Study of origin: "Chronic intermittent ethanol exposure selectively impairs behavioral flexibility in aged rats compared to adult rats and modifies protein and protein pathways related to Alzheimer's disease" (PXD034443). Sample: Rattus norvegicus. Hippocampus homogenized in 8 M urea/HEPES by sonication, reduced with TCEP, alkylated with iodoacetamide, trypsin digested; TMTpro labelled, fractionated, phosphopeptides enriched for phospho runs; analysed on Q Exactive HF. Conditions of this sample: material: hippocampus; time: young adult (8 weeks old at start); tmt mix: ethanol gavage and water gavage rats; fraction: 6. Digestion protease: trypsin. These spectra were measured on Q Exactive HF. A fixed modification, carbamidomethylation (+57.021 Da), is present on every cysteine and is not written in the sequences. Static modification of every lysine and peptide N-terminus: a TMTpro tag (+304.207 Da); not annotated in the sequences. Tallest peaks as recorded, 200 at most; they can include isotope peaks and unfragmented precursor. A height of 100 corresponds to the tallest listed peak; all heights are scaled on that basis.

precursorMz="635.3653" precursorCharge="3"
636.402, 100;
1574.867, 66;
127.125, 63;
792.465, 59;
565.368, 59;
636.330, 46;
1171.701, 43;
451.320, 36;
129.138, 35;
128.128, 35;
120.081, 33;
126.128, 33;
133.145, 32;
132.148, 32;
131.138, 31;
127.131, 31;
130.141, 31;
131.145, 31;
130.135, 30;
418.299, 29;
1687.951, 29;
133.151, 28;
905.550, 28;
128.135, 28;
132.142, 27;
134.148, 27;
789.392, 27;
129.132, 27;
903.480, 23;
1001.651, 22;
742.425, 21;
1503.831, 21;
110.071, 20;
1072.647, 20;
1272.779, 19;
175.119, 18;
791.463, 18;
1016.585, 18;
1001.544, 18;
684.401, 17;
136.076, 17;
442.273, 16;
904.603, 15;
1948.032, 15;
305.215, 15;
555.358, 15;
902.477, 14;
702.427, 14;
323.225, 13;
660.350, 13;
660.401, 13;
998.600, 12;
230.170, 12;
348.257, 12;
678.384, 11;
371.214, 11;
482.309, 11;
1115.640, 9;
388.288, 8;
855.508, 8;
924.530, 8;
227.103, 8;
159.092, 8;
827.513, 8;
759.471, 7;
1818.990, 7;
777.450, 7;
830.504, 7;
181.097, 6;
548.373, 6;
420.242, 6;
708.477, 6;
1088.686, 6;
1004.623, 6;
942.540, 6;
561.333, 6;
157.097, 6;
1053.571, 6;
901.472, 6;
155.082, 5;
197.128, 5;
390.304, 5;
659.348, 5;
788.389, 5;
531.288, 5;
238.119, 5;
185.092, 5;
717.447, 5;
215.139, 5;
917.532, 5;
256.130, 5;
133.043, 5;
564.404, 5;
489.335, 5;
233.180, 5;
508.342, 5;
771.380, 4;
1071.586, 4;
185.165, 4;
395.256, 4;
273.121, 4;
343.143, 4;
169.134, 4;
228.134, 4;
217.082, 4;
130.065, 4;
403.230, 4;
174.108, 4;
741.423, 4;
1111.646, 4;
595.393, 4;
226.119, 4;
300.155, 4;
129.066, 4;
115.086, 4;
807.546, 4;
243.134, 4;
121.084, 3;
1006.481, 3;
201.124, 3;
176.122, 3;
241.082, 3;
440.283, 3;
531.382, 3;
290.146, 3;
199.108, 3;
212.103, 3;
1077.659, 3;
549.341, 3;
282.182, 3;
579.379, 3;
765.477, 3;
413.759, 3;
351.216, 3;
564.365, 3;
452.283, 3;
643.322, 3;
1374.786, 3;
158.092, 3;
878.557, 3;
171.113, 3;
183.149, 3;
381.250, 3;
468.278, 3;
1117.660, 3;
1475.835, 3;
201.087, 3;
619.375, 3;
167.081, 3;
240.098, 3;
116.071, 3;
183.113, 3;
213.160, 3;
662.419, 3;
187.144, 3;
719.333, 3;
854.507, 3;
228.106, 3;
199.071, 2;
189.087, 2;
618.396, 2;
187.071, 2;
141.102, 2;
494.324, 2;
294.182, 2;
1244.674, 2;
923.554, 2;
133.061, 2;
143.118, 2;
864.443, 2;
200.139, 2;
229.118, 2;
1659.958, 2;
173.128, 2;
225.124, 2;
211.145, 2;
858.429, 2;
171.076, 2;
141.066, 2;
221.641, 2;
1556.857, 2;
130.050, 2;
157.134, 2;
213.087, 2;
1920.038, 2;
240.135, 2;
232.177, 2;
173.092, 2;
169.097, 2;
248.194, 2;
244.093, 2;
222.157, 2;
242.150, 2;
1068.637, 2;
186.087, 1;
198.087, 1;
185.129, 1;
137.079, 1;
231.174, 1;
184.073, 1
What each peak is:
tag reporter	127.125
b2	565.368
tag reporter	129.138
tag reporter	128.128
imm. F	120.081
tag reporter	126.128
tag reporter	133.145
tag reporter	132.148
tag reporter	131.138
tag reporter	127.131
tag reporter	130.141
tag reporter	131.145
tag reporter	130.135
b1	418.299
tag reporter	133.151
tag reporter	128.135
tag reporter	132.142
tag reporter	134.148
tag reporter	129.132
y1	175.119
b4	791.463
cleaved tag	305.215
y7	901.472
a1	390.304
y5	659.348
y6	788.389
y4	531.288
y2-NH3	273.121
y3	403.230
imm. F 13C	121.084
y1 13C	176.122
y2	290.146
y1-NH3	158.092
b3	662.419
Proposed peptide: LFPELVLEQQLDR
Certainty: very strong
Other contenders: none close
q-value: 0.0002
Residues the ladder does not order: L5-V6